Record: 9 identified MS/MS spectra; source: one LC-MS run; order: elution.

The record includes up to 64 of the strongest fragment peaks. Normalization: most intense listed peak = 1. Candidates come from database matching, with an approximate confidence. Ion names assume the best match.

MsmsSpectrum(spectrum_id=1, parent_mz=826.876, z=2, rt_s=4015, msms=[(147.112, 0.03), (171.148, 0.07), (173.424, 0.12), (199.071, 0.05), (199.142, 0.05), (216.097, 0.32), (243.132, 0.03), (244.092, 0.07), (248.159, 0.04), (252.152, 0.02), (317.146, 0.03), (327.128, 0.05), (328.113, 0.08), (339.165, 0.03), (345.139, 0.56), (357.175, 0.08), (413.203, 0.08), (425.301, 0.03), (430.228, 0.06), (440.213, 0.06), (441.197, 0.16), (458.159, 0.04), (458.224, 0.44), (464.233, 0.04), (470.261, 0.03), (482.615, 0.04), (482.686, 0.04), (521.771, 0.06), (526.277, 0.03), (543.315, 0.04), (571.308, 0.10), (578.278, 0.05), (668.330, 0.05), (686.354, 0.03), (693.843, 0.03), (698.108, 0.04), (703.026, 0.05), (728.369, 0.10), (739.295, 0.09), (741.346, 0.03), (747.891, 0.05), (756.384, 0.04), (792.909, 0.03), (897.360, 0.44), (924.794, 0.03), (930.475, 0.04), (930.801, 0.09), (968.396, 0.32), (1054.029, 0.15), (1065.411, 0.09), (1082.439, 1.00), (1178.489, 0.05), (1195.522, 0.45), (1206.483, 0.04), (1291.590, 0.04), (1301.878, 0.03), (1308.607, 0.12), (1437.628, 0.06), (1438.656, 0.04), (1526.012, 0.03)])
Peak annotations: y1 at 147.112, y2 at 248.159, y4 at 464.233, y5 at 578.278, y6 at 739.295, y8 at 897.360, y9 at 968.396, y10 at 1082.439, y11 at 1195.522, y12 at 1308.607, b2 at 216.097, b3 at 345.139, b4 at 458.224, b5 at 571.308, b7 at 756.384, y10-17 at 1065.411, y11-17 at 1178.489, y12-17 at 1291.590, b2-17 at 199.071, b3-18 at 327.128, b3-17 at 328.113, b4-18 at 440.213, b4-17 at 441.197, a3 at 317.146, a4 at 430.228, a5 at 543.315, internal-EL at 243.132, internal-NE at 244.092, internal-NEL-18 at 339.165, internal-NEL at 357.175, internal-NELI at 470.261
Sequences that fit:
1. TNELINAASC[+58.0055]NSETK, highly likely, 90%

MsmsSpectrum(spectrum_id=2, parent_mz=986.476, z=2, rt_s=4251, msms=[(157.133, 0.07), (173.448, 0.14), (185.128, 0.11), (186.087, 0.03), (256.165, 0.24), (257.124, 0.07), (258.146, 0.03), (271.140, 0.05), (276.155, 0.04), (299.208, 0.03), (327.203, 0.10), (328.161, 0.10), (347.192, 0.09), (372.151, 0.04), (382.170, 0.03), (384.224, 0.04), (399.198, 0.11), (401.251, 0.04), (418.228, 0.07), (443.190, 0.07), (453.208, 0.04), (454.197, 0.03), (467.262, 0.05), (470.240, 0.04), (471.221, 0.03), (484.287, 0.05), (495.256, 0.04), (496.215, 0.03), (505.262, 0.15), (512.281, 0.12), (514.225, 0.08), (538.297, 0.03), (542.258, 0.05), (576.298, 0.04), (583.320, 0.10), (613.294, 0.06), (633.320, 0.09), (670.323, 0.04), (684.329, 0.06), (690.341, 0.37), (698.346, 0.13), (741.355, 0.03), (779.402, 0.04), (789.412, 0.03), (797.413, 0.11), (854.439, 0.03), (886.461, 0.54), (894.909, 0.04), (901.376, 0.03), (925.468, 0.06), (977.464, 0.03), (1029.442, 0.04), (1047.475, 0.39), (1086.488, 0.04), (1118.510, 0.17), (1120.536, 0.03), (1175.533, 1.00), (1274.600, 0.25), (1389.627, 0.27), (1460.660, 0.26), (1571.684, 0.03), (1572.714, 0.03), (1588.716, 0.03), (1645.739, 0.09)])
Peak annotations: y2 at 276.155, y3 at 347.192, y4 at 418.228, y5 at 505.262, y6 at 576.298, y7 at 633.320, y8 at 690.341, y9 at 789.412, y10 at 886.461, y11 at 1047.475, y12 at 1118.510, y13 at 1175.533, y14 at 1274.600, y15 at 1389.627, y16 at 1460.660, y17 at 1588.716, y18 at 1645.739, b2 at 185.128, b3 at 256.165, b4 at 327.203, b5 at 384.224, b6 at 512.281, b7 at 583.320, b8 at 698.346, b9 at 797.413, b10 at 854.439, b11 at 925.468, b12 at 1086.488, y2-18 at 258.146, y17-17 at 1571.684, b6-17 at 495.256, b9-18 at 779.402, a2 at 157.133, a4 at 299.208, a6 at 484.287, precursor-18^2 at 977.464, internal-GQ at 186.087, internal-AGQ at 257.124, internal-AAGQ at 328.161, internal-GQAD at 372.151
Sequences that fit:
1. AIAAGQADVGAC[+58.0055]PVGGASAAEK, highly likely, 90%

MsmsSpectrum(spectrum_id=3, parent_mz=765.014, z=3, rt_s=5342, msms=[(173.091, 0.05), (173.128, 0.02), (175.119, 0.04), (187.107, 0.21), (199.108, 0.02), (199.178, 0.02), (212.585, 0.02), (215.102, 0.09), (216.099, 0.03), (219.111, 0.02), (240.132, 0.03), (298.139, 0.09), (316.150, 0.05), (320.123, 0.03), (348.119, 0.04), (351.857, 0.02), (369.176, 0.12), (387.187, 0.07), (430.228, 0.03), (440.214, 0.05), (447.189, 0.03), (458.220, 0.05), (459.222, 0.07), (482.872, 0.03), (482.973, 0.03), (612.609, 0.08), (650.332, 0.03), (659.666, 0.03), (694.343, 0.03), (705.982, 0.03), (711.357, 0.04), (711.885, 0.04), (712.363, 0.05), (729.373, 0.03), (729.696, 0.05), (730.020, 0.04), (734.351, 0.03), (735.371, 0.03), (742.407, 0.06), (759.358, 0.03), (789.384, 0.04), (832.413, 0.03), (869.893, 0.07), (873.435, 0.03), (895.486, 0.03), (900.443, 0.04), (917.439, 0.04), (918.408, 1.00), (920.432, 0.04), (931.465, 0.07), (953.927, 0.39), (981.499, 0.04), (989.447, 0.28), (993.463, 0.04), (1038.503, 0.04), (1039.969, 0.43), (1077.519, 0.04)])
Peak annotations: y1 at 175.119, y6 at 742.407, y14^2 at 918.408, y15^2 at 953.927, y16^2 at 989.447, y17^2 at 1039.969, b2 at 215.102, b3 at 316.150, b4 at 387.187, b5 at 458.220, b3-18 at 298.139, b4-18 at 369.176, b5-18 at 440.214, a2 at 187.107, a5 at 430.228, internal-TA at 173.091, internal-AAP at 240.132
Sequences that fit:
1. DVTAAPC[+58.0055]EYEREEPEEIVR, highly likely, 90%

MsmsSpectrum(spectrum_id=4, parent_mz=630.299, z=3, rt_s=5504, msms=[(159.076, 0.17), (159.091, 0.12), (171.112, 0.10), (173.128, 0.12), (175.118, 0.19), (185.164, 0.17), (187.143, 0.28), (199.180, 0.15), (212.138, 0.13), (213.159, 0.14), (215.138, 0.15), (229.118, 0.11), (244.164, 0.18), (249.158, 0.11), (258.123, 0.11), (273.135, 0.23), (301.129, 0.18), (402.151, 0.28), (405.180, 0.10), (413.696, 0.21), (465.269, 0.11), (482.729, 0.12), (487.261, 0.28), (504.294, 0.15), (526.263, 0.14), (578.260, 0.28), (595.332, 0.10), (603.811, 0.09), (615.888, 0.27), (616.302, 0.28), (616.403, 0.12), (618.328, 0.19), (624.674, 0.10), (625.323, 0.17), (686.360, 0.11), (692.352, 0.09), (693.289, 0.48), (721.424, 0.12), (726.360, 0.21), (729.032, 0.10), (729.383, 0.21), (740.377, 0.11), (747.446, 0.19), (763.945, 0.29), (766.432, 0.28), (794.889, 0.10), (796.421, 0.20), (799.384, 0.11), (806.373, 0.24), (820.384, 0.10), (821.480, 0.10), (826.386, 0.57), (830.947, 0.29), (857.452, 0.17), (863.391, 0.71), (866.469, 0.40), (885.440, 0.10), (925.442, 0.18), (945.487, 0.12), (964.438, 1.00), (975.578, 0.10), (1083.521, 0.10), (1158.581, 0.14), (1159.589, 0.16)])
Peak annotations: y1 at 175.118, y4 at 578.260, y5 at 693.289, y6 at 806.373, y7 at 863.391, y8 at 964.438, y8^2 at 482.729, y14^2 at 794.889, b2 at 301.129, b7 at 826.386, b7^2 at 413.696, b8 at 925.442, b10 at 1083.521, b7-17^2 at 405.180, a2 at 273.135, immonium W at 159.091
Sequences that fit:
1. NWKPANDVTGIDC[+58.0055]LER, highly likely, 90%

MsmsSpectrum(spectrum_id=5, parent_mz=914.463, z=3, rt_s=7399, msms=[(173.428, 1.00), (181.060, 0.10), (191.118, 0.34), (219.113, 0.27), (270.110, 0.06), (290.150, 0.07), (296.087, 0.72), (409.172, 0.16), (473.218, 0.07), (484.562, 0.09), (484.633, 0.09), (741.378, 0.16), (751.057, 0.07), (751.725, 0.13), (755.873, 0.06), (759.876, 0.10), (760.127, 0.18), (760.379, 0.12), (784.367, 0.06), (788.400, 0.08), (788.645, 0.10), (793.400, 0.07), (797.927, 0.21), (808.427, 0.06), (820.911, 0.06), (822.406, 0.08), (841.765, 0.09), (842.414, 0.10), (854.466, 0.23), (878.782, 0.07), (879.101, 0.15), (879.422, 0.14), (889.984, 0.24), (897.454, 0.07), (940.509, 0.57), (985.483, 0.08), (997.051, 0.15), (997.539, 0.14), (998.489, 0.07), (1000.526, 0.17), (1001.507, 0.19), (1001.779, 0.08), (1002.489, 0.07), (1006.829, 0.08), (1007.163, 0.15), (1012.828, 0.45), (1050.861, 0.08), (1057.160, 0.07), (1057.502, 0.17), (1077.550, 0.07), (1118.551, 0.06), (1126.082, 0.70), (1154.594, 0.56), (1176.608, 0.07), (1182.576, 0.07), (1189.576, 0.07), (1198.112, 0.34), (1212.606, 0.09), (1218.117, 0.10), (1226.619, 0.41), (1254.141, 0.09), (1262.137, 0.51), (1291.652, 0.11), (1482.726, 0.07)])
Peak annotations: y14^2 at 741.378, y15^2 at 797.927, y16^2 at 854.466, y17^2 at 889.984, y18^2 at 940.509, y19^2 at 997.051, y20^2 at 1077.550, y21^2 at 1126.082, y22^2 at 1154.594, y23^2 at 1198.112, y24^2 at 1226.619, y25^2 at 1262.137, y25^3 at 841.765, b2 at 219.113, b3 at 290.150, y24-17^2 at 1218.117, b6-18 at 473.218, a2 at 191.118
Sequences that fit:
1. AFAGSGPC[+58.0055]LTALLNGQGQEAANALRPR, highly likely, 90%

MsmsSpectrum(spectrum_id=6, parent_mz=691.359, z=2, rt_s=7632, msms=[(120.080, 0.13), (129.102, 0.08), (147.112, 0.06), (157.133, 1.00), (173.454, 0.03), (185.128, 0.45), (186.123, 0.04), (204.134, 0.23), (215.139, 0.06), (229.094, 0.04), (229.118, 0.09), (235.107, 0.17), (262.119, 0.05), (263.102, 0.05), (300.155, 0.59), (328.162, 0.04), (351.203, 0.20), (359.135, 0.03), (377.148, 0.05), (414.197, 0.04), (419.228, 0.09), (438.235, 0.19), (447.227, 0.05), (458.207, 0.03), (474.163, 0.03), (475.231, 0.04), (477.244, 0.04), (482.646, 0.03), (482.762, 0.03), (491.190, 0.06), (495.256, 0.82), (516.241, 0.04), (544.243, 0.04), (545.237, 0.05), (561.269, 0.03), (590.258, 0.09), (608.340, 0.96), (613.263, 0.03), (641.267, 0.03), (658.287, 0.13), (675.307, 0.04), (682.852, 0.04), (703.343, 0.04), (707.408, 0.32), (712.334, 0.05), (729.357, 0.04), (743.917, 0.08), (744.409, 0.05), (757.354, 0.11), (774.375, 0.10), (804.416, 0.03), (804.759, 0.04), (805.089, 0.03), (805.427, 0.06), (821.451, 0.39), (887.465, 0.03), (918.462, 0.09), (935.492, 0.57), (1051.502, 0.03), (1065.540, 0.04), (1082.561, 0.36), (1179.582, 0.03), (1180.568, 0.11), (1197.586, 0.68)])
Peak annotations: y1 at 147.112, y2 at 204.134, y3 at 351.203, y4 at 438.235, y5 at 495.256, y6 at 608.340, y7 at 707.408, y8 at 821.451, y9 at 935.492, y10 at 1082.561, y11 at 1197.586, b2 at 185.128, b3 at 300.155, b4 at 447.227, b5 at 561.269, b6 at 675.307, b7 at 774.375, b8 at 887.465, y1-18 at 129.102, y2-18 at 186.123, y5-18 at 477.244, y8-17 at 804.416, y9-17 at 918.462, y10-17 at 1065.540, y11-18 at 1179.582, y11-17 at 1180.568, b5-17 at 544.243, b6-17 at 658.287, b7-17 at 757.354, a2 at 157.133, a4 at 419.228, precursor-17^2 at 682.852, internal-NN at 229.094, internal-LD at 229.118, internal-SF at 235.107, internal-FN at 262.119, internal-DF at 263.102, internal-NNV at 328.162, internal-DFN at 377.148, internal-FNNV at 475.231, internal-DFNN at 491.190, immonium F at 120.080
Sequences that fit:
1. ALDFNNVLGSFGK, almost certain, 99%

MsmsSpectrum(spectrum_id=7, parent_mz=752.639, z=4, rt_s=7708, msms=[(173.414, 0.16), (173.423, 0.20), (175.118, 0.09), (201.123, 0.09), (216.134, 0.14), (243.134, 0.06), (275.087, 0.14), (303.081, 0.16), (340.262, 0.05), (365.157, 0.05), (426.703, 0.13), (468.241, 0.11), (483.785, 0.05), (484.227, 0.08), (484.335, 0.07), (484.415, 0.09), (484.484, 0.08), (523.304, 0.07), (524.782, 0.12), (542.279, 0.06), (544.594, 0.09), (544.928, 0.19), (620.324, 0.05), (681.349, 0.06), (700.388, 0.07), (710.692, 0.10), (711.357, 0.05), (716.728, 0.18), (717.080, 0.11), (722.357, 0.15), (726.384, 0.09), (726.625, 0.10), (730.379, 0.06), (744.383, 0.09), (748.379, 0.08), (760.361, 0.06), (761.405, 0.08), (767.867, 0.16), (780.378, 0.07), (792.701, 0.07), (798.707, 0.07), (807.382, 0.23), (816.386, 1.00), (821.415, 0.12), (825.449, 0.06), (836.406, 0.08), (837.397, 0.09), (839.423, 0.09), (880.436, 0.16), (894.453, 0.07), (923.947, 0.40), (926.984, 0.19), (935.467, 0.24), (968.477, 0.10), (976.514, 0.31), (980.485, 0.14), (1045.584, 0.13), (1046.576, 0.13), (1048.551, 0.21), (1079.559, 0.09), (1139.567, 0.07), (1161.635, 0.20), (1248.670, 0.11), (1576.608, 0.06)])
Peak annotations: y1 at 175.118, y7^2 at 426.703, y13^2 at 767.867, y14^2 at 816.386, y14^3 at 544.594, y15^2 at 880.436, y16^2 at 923.947, y17^2 at 980.485, b6 at 722.357, b7 at 821.415, b8 at 935.467, b8^2 at 468.241, b9 at 1048.551, b9^2 at 524.782, b10 at 1161.635, b11 at 1248.670, y4-18^2 at 243.134, y5-18 at 542.279, y14-18^2 at 807.382, precursor-17^4 at 748.379, internal-IS at 201.123, internal-SK at 216.134
Sequences that fit:
1. GFRFDVVNLISKPPLLEDDYEGDGRR, highly likely, 90%

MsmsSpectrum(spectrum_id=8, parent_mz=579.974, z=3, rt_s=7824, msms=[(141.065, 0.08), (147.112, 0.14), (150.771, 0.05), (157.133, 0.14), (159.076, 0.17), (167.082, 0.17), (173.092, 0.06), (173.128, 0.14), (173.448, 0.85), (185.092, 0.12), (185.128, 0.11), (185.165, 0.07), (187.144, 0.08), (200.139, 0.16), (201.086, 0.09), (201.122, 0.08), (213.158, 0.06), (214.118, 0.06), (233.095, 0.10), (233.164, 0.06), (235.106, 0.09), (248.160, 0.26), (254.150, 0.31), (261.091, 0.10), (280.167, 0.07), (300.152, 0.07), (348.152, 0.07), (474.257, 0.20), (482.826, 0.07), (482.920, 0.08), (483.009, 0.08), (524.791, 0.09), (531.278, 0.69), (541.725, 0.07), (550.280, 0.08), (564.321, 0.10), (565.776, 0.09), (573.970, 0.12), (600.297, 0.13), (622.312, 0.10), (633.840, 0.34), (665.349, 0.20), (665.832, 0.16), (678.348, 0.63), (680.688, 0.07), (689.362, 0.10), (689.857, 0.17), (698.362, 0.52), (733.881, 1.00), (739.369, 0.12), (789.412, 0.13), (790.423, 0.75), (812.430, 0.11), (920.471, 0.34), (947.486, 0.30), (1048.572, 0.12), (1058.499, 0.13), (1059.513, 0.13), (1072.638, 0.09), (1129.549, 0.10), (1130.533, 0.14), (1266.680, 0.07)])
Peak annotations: y1 at 147.112, y2 at 248.160, y4 at 474.257, y5 at 531.278, y6 at 678.348, y8 at 920.471, y9 at 1048.572, y9^2 at 524.791, y11 at 1266.680, y11^2 at 633.840, y12^2 at 698.362, y13^2 at 733.881, y14^2 at 790.423, b2 at 159.076, b9 at 947.486, y12-18^2 at 689.362, y12-17^2 at 689.857, b2-18 at 141.065, b3-18 at 254.150, precursor-18^3 at 573.970, internal-LA-28 at 157.133, internal-AE-28 at 173.092, internal-LA at 185.128, internal-AK at 200.139, internal-AE at 201.086
Sequences that fit:
1. GTLAEFAKELFGPETK, almost certain, 99%

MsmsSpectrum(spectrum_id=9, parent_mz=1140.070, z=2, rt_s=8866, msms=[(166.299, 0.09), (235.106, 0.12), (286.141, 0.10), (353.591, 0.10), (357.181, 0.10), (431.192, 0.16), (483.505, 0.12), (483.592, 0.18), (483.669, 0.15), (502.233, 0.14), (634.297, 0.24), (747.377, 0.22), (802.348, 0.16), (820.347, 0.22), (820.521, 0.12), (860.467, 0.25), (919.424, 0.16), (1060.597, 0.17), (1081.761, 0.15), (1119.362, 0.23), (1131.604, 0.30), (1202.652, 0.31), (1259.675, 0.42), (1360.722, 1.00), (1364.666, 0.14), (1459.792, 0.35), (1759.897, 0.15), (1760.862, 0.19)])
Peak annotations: y6 at 634.297, y7 at 747.377, y8 at 860.467, y10 at 1060.597, y11 at 1131.604, y12 at 1202.652, y13 at 1259.675, y14 at 1360.722, y15 at 1459.792, y19 at 1759.897, b3 at 286.141, b9 at 820.347, b10 at 919.424, b4-18 at 431.192, b5-18 at 502.233, b9-18 at 802.348, internal-YA at 235.106
Sequences that fit:
1. EGVYAGGDAVTGAATVILAMEAGR, highly likely, 90%

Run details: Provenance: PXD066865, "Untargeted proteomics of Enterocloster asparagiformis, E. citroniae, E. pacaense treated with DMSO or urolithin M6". Recorded for this sample: material: cell lysate; treatment: vehicle (DMSO); time: 4 h. Peptides were produced with trypsin as the protease. Instrument: Orbitrap Fusion.